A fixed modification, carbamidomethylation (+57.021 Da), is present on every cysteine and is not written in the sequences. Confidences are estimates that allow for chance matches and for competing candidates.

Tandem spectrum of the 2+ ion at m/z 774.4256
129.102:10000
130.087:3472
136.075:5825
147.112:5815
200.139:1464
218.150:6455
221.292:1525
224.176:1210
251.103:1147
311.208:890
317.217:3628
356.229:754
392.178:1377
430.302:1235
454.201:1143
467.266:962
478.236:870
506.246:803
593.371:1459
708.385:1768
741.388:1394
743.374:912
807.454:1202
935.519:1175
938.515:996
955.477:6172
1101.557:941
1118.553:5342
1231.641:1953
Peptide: KLNQEQVDYIVAK
P(correct): 0.99
Mods: none | Elemental formula: C69H114N18O22 | Monoisotopic mass: 1546.8355 Da | Mass error: +0.7 ppm | Intensity explained: 85% | Species: Streptococcus pneumoniae | Precursor neutral mass: 1546.837 Da
Peak annotations:
| m/z | ion |
|---|---|
| 129.102 | y_1-H2O |
| 130.087 | y_1-NH3 |
| 136.075 | immonium Y |
| 147.112 | y_1 |
| 200.139 | y_2-H2O |
| 218.150 | y_2 |
| 224.176 | b_2-H2O |
| 317.217 | y_3 |
| 356.229 | b_3 |
| 430.302 | y_4 |
| 467.266 | b_4-NH3 |
| 593.371 | y_5 |
| 708.385 | y_6 |
| 741.388 | b_6 |
| 807.454 | y_7 |
| 935.519 | y_8 |
| 955.477 | b_8 |
| 1118.553 | b_9 |
| 1231.641 | b_10 |

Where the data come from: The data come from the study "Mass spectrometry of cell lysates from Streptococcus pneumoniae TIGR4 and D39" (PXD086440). Species in the dataset: Streptococcus pneumoniae TIGR4 and Streptococcus pneumoniae D39. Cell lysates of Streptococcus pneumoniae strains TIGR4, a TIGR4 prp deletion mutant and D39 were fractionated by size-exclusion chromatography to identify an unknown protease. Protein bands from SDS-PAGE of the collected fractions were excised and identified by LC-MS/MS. Conditions of this sample: strain: D39; genotype: wild type; material: cell lysate; extract: size-exclusion fractions 4-5, >10 kDa, SDS-PAGE band. Protein digestion was performed with trypsin. Data acquired on Q Exactive HF.